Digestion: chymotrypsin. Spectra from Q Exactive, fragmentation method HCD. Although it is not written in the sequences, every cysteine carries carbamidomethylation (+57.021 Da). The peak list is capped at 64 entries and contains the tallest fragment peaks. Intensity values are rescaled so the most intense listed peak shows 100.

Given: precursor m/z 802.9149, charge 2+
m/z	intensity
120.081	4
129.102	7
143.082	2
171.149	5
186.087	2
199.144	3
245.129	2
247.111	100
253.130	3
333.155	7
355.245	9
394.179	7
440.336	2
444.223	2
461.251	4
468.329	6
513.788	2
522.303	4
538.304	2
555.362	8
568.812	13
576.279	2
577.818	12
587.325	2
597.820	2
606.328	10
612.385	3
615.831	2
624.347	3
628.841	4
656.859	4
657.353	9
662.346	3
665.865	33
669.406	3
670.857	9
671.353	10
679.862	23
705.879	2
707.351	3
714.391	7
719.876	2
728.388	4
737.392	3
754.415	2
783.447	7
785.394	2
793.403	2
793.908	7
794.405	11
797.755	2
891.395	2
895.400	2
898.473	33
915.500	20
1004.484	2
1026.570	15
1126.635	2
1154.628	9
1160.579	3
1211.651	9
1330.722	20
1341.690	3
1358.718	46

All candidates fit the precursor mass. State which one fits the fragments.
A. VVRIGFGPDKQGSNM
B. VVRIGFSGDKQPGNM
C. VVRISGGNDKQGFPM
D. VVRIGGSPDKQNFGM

VVRISGGNDKQGFPM, candidate C. Ion types: b and y; matched: 4 for A, 4 for B, 20 for C and 5 for D.

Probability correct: 0.99
Assignments:
ion	m/z
immonium F	120.081
a2	171.149
internal-QG	186.087
b2	199.144
internal-FP	245.129
y2	247.111
internal-QGF	333.155
b3	355.245
y3	394.179
a4	440.336
internal-KQGF	461.251
b4	468.329
b10^2+	513.788
b5	555.362
b11-18^2+	568.812
b11^2+	577.818
b12-17^2+	597.820
b12^2+	606.328
b6	612.385
b7	669.406
b13-18^2+	670.857
b13-17^2+	671.353
b13^2+	679.862
y6	707.351
b14-17^2+	719.876
b14^2+	728.388
b8	783.447
precursor-18^2+	793.908
precursor-17^2+	794.405
b9	898.473
b10	1026.570
a11	1126.635
b11	1154.628
b12	1211.651
a13	1330.722
b13-17	1341.690
b13	1358.718